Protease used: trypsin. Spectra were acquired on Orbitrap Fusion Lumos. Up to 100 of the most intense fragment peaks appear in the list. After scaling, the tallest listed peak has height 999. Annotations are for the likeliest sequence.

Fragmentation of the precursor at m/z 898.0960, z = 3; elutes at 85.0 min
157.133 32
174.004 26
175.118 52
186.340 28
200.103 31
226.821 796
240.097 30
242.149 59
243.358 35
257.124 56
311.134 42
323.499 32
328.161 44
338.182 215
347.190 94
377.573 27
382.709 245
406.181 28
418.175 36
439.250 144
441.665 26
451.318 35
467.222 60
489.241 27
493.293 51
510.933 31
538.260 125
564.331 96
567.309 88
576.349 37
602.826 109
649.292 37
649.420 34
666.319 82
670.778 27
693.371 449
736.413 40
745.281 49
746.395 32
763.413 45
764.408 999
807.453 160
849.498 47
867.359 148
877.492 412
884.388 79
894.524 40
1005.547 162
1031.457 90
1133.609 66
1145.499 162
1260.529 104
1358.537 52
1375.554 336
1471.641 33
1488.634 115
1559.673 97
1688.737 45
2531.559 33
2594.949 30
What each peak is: {"175.118": "y1", "200.103": "QA internal", "242.149": "LQ internal", "257.124": "QQ internal", "328.161": "QQA internal", "338.182": "y2", "467.222": "y3", "493.293": "b2", "538.260": "y4", "564.331": "b3", "649.292": "y5-NH3", "666.319": "y5", "693.371": "b4", "736.413": "a5", "746.395": "b5-H2O", "764.408": "b5", "849.498": "a6", "867.359": "y6-NH3", "877.492": "b6", "884.388": "y6", "1005.547": "b7", "1031.457": "y7", "1133.609": "b8", "1145.499": "y8", "1260.529": "y9", "1358.537": "y10-NH3", "1375.554": "y10", "1488.634": "y11", "1559.673": "y12"}
Call: (tmtpro)-TSAEALQQAIDDNFW(diox)QAEYR (90%)
Chemical formula: C111[13C]7H175N29[15N]2O41
Calculated monoisotopic mass: 2691.2737 Da
Explained intensity: 64%
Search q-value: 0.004
Measured neutral mass: 2691.266 Da